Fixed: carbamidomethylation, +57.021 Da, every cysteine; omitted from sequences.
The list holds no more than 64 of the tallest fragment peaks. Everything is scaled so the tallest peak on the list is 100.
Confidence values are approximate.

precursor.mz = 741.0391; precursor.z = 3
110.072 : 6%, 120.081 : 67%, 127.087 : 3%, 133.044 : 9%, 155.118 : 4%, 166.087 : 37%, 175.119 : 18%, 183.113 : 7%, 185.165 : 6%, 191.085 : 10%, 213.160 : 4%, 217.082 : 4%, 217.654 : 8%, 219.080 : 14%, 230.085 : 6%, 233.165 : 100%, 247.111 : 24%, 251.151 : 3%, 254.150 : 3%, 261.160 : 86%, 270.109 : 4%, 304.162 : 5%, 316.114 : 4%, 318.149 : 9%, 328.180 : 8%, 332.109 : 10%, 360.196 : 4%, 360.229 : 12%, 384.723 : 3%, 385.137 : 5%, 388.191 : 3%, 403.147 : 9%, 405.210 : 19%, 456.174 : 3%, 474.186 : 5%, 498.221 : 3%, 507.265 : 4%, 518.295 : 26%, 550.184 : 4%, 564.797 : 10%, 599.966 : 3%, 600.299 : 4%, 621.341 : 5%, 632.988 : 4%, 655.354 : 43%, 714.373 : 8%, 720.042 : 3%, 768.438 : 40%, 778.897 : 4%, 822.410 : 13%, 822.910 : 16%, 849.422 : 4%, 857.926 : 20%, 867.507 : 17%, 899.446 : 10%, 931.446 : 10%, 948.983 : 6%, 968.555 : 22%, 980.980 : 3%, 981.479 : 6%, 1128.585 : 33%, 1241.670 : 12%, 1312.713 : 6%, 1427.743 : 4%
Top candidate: FLVM[+15.9949]ASEDALCTVLHLTER
Match confidence: secure
Modified residues: oxidation on M4
Mass error: +1.6 ppm
Share of listed intensity explained: 87%
Backbone bonds with an ion: 17 of 18
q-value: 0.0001
Precursor neutral mass: 2220.095 Da
Labelled peaks: [(175.119, "y1"), (304.162, "y2"), (405.210, "y3"), (518.295, "y4"), (655.354, "y5"), (328.180, "y5(2+)"), (768.438, "y6"), (384.723, "y6(2+)"), (867.507, "y7"), (968.555, "y8"), (1128.585, "y9"), (564.797, "y9(2+)"), (1241.670, "y10"), (621.341, "y10(2+)"), (1312.713, "y11"), (1427.743, "y12"), (714.373, "y12(2+)"), (778.897, "y13(2+)"), (822.410, "y14(2+)"), (857.926, "y15(2+)"), (931.446, "y16(2+)"), (980.980, "y17(2+)"), (261.160, "b2"), (360.229, "b3"), (507.265, "b4"), (849.422, "y15-NH3(2+)"), (899.446, "y16-CH4SO(2+)"), (948.983, "y17-CH4SO(2+)"), (233.165, "a2"), (185.165, "LV-CO internal"), (191.085, "M[+15.9949]A-CO internal"), (213.160, "LV internal"), (217.082, "SE internal"), (219.080, "M[+15.9949]A internal"), (247.111, "VM[+15.9949] internal"), (251.151, "LH internal"), (316.114, "EDA internal"), (318.149, "VM[+15.9949]A internal"), (332.109, "SED internal"), (360.196, "LVM[+15.9949] internal"), (403.147, "ASED internal"), (110.072, "imm(H)"), (120.081, "imm(F)"), (133.044, "imm(C(cam))"), (822.910, "y14(2+) isotope"), (981.479, "y17(2+) isotope")]

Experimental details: Organism: Homo sapiens. Recorded for this sample: strain: U2OS; material: cells; treatment: MG132 (proteasome inhibitor); dose: 10 µM; time: 4 h; medium: DMEM with 10% fetal bovine serum; extract: diGly (K-ε-GG) antibody enrichment; fraction: pool P2. Protease used: trypsin. Recorded with HCD fragmentation (instrument: Q Exactive).